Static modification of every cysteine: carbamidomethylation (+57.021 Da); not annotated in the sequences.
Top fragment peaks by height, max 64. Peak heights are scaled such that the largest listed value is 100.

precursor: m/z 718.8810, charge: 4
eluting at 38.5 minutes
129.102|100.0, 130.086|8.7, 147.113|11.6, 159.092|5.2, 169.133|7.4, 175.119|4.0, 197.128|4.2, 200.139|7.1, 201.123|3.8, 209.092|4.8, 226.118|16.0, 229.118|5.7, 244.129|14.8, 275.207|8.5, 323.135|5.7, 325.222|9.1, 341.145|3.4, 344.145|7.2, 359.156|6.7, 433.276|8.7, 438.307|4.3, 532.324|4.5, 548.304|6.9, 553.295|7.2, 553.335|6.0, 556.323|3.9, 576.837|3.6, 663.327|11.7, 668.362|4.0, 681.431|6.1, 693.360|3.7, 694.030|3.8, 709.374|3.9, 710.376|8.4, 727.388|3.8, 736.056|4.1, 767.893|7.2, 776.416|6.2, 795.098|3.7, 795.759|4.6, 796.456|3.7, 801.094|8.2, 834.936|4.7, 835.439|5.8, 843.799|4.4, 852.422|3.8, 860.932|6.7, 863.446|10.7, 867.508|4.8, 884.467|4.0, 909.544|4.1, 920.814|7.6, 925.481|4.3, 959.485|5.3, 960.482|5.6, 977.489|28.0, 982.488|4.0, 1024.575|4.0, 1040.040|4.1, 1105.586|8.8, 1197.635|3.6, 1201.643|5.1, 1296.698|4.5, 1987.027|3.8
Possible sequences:
1. IDDKPVKIDKWDGSAVKNSLDDSAKK [0.99]
Modifications: none | Molecular formula: C125H206N34O43 | Calculated monoisotopic mass: 2871.4978 Da | Error: -1.0 ppm | Explained intensity: 80% | Cleavages seen: 20 of 25 | Protein: Signal peptidase complex subunit 2 (SPCS2, Q15005) | Species: Homo sapiens
Peak annotations: 129.102 (y1-H2O), 977.489 (y9), 244.129 (internal DK), 663.327 (y6), 147.113 (y1), 863.446 (y8), 325.222 (internal KPV), 1105.586 (y10), 130.086 (y1-NH3), 433.276 (y4), 275.207 (y2), 710.376 (y14 2+), 801.094 (y22 3+), 169.133 (internal PV-CO), 344.145 (b3), 767.893 (y15 2+), 553.295 (y10 2+), 200.139 (internal AK), 548.304 (y5), 359.156 (internal DDK), 860.932 (y16 2+), 776.416 (y7), 681.431 (internal PVKIDK), 553.335 (internal PVKID), 835.439 (b15 2+ isotope), 229.118 (b2), 960.482 (y9-H2O isotope), 959.485 (y9-H2O), 159.092 (W immonium), 834.936 (b15 2+), 843.799 (y23 3+), 438.307 (internal PVKI), 197.128 (internal PV), 1040.040 (b19-H2O 2+), 909.544 (b8), 884.467 (b16 2+), 1024.575 (b9), 982.488 (y18 2+), 668.362 (b6), 201.123 (a2), 727.388 (b12 2+), 852.422 (y16-NH3 2+), 796.456 (b7), 576.837 (b10 2+)

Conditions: Organism of origin: Homo sapiens. Sample conditions: clinical group: histologically normal; time: fetal; material: ovary; extract: basic reversed-phase peptide fractionation; method: basic reversed-phase fractionation, LTQ Orbitrap Elite; fraction: 07. The proteins underwent trypsin digestion. Fragmented using HCD.